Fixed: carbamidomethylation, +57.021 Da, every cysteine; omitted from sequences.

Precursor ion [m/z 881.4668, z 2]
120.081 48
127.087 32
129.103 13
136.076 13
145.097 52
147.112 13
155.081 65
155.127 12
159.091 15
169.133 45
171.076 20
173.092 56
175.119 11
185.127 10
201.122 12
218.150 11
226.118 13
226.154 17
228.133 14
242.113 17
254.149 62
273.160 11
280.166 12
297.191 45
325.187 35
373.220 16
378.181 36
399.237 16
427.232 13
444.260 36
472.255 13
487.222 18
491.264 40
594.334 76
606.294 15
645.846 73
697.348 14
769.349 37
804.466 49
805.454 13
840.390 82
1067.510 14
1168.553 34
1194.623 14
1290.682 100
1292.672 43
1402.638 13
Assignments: y1 +K[+8.0142] at 155.127; y5 at 594.334; y7 +PL at 804.466; y11 at 1290.682; y11++ at 645.846; b2 +GP at 155.081; b3 +V at 254.149; b5 +FA at 472.255; a2 at 127.087; a3 at 226.154; a5 at 444.260; int PPYE at 487.222; immonium F at 120.081; immonium Y at 136.076
Ranked matches:
- GPVFAPPYEPLPENVK[+8.0142] - 75%
Precursor neutral mass: 1760.919 Da

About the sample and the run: Source organism: Homo sapiens. Conditions of this sample: strain: HEK293T; material: nuclear extract pull-down; extract: mononucleosome pull-down, in-gel digest; bait: H2AK119ub1 mononucleosome and unmodified H2A mononucleosome mixed. The enzyme used for digestion was trypsin. Instrument used: Q Exactive. Fragmentation used: HCD.